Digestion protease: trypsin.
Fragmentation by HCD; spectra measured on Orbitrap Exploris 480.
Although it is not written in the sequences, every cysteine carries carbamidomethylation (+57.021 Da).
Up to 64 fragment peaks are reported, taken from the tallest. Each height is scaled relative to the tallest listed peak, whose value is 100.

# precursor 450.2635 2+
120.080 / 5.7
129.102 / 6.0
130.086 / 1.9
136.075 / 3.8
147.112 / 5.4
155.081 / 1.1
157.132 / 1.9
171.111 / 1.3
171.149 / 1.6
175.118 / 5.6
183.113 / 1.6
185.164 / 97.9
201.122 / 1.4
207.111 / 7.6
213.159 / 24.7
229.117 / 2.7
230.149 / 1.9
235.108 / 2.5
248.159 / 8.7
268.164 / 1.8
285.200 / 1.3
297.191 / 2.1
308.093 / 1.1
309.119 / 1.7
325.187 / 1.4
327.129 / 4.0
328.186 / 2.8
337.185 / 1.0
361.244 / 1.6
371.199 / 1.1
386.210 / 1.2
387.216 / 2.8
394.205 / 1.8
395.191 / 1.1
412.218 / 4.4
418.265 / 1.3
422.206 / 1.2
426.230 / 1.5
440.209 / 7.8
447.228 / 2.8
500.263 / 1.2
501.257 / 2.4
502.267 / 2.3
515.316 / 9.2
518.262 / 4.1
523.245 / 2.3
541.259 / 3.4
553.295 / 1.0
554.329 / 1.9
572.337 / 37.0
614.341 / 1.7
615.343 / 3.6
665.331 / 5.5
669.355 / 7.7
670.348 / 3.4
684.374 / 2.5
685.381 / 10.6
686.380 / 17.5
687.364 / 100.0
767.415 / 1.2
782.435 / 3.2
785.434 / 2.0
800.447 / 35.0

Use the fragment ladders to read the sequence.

Since the precursor at m/z 450.2635 has charge 2+, its neutral mass is 898.512 Da.

With water plus a proton (19.018) as the starting point, the y ladder from the C-terminus reads:
y1 147.112: +128.094 = K
y2 248.159: +101.047 = T
y3 361.244: +113.085 = L/I
y4 418.265: +57.021 = G
y5 515.316: +97.051 = P
y6 572.337: +57.021 = G
y7 687.364: +115.027 = D
y8 800.447: +113.083 = L/I
Delta (MH+ - last y): 99.07 = V

The b series is read from the N-terminus and starts from a proton (1.007):
b2 213.159: +212.152 = perhaps L/I + V (order unknown)
b3 328.186: +115.027 = D

matched_peptide = VLDGPGLTK; calculated_mass = 898.512 Da. Caveat: nothing in these steps tells L from I.

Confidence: 0.99
What each peak is:
129.102 → y(1)-18
130.086 → y(1)-17
147.112 → y(1)
155.081 → int. GP
171.111 → int. GL
185.164 → a(2)
201.122 → y(4)-17^2+
213.159 → b(2)
229.117 → int. LD
230.149 → y(2)-18
248.159 → y(2)
268.164 → int. PGL
325.187 → int. GPGL
327.129 → int. DGPG
328.186 → b(3)
361.244 → y(3)
418.265 → y(4)
515.316 → y(5)
554.329 → y(6)-18
572.337 → y(6)
669.355 → y(7)-18
687.364 → y(7)
782.435 → y(8)-18
800.447 → y(8)